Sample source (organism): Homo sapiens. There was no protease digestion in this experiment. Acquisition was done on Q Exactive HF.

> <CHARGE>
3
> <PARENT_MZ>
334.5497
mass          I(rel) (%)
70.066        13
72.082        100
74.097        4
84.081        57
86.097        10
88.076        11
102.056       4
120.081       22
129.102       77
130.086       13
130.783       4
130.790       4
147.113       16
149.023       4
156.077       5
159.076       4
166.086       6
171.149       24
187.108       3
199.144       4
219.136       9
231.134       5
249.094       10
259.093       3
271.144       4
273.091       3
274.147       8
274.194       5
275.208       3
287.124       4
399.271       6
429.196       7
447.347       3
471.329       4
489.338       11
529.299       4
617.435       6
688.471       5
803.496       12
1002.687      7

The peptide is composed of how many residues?
The peptide is 9 residues long.

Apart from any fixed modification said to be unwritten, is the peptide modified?
No, none to report.

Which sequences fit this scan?
VVDAKTLKK, 0.99

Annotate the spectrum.
y1: 147.113
y2: 275.208
y4: 489.338
y5: 617.435
y6: 688.471
y7: 803.496
b2: 199.144
y1-H2O: 129.102
y1-NH3: 130.086
y4-H2O: 471.329
a2: 171.149
V immonium: 72.082
K-NH3 immonium: 84.081
L/I immonium: 86.097